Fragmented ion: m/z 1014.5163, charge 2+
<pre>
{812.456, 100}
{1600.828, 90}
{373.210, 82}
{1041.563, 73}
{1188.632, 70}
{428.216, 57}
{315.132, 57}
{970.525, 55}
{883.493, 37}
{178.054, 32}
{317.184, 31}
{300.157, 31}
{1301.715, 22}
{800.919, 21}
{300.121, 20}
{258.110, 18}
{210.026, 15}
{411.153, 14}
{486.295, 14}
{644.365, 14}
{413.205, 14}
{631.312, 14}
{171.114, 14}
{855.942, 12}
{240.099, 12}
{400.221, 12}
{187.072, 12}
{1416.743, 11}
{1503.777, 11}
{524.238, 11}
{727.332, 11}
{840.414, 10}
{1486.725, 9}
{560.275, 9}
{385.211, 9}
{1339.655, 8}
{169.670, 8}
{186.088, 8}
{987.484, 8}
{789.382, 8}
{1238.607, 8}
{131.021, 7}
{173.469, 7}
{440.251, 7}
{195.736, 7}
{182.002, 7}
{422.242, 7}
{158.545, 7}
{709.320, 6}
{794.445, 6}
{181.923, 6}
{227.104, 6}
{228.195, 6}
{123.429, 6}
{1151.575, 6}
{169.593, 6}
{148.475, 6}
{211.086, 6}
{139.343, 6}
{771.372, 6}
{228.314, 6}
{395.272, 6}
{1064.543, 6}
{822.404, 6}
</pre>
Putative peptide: IGEQPSDLFASAPAGTLPEK
Match confidence: confident, 99%
Molecular formula: C90H142N22O31 | Explained intensity: 73% | Bonds covered: 14 of 19 | Organism: Kuenenia stuttgartiensis | Order taken from the database: I1-G2, P13-A14, G15-T16, P18-K20
Labelled peaks:
y3 373.210
y4 486.295
y6 644.365
y8 812.456
y9 883.493
y10 970.525
y11 1041.563
y12 1188.632
y13 1301.715
y14 1416.743
y15 1503.777
y16 1600.828
y16++ 800.919
b2 171.114
b3 300.157
b4 428.216
b7 727.332
b8 840.414
b9 987.484
y8-H2O 794.445
y17-H2O++ 855.942
b7-H2O 709.320
b8-H2O 822.404
a4 400.221
internal GE 187.072
internal PE 227.104
internal EQ-H2O 240.099
internal EQ 258.110
internal PSD 300.121
internal PSDL 413.205
internal PAGTL 440.251
internal PSDLF 560.275
internal PSDLFA 631.312
Apparently also in the isolation window: ANEIIFTSSGTEANNFAIK, charge 2, m/z 1014.01; its peaks: b2 186.088, b3 315.132, y10 1064.543, y11 1151.575, y12 1238.607, y13 1339.655, y14 1486.725

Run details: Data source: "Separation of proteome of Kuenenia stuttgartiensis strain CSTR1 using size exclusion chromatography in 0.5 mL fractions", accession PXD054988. The sample was sourced from Candidatus Kuenenia stuttgartensis. Protease used: trypsin. Acquisition: HCD on Orbitrap Fusion.